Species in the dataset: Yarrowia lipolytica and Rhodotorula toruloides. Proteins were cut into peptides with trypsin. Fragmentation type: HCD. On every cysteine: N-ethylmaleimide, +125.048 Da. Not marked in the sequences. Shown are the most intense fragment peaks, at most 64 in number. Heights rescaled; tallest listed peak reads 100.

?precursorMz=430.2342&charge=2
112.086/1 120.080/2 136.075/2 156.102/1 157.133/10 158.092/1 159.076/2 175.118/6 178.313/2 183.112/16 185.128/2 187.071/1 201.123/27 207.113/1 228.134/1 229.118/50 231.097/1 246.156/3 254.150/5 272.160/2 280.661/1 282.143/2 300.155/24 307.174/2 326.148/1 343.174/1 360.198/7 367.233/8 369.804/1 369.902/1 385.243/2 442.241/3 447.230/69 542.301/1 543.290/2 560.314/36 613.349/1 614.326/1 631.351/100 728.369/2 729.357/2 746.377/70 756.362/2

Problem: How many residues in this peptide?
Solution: Peptide length = 8 residues.

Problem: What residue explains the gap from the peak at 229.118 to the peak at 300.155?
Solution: Difference 71.037, in line with alanine (A) (residue mass 71.037).

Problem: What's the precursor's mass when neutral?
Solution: Using (m/z − 1.00728) × 2, the mass is 858.454 Da.

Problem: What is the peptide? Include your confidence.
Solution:
* LDALSNAR - high

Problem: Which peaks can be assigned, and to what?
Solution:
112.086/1[imm R-NH3] 120.080/2[unknown] 136.075/2[unknown] 156.102/1[unknown] 157.133/10[int. AL-CO] 158.092/1[y1-NH3] 159.076/2[int. DA-CO] 175.118/6[y1] 178.313/2[unknown] 183.112/16[unknown] 185.128/2[int. AL] 187.071/1[int. DA] 201.123/27[a2] 207.113/1[unknown] 228.134/1[unknown] 229.118/50[b2] 231.097/1[unknown] 246.156/3[y2] 254.150/5[unknown] 272.160/2[a3] 280.661/1[y5^2+] 282.143/2[b3-H2O] 300.155/24[b3] 307.174/2[y6-H2O^2+] 326.148/1[unknown] 343.174/1[y3-NH3] 360.198/7[y3] 367.233/8[unknown] 369.804/1[unknown] 369.902/1[unknown] 385.243/2[unknown] 442.241/3[unknown] 447.230/69[y4] 542.301/1[y5-H2O] 543.290/2[y5-NH3] 560.314/36[y5] 613.349/1[unknown] 614.326/1[unknown] 631.351/100[y6] 728.369/2[y7-H2O] 729.357/2[y7-NH3] 746.377/70[y7] 756.362/2[unknown]

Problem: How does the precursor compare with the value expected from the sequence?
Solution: That is an error of -2.4 ppm, since the calculated m/z is 430.2352.

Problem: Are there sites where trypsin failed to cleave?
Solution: None present.

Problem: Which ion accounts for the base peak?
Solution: At m/z 631.351 the ion is y6, which denotes the last 6 residues (ALSNAR), charge 1+.